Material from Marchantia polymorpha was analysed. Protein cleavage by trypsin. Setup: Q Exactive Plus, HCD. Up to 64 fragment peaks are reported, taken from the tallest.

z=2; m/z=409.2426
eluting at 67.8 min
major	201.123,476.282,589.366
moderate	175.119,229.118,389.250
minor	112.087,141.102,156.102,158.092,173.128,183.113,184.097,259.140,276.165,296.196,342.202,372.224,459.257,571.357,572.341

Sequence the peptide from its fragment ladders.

Precursor m/z 409.2426, charge 2+, neutral mass 816.471 Da.

The y series goes from the C-terminus, and its starting value is water plus a proton (19.018):
y1 175.119: +156.101 = R
y2 276.165: +101.046 = T
y3 389.250: +113.085 = L/I
y4 476.282: +87.032 = S
y5 589.366: +113.084 = L/I
Delta (MH+ - last y): 228.11 = a gap that may be D + L/I, or E + V, or M + P (this step gives no order)

b ladder, read from the N-terminal end, beginning with a proton (1.007):
b2 229.118: +228.111 = a gap that may be D + L/I, or E + V, or M + P (this step gives no order)
b3 342.202: +113.084 = L/I

Reading, N- to C-terminus: <gap 228.111>LSLTR (unresolved stretches are given as masses). L stands for leucine or isoleucine, which have the same mass.

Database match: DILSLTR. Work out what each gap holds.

228.111 = DI (calculated 228.111)
Its calculated mass is 816.471 Da, and the precursor gives 816.471.

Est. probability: 0.99
Fragment ions: 112.09 Imm-R-NH3, 158.09 y1-NH3, 175.12 y1, 201.12 a2, 229.12 b2, 259.14 y2-NH3, 276.17 y2, 342.20 b3, 372.22 y3-NH3, 389.25 y3, 459.26 y4-NH3, 476.28 y4, 571.36 y5-H2O, 572.34 y5-NH3, 589.37 y5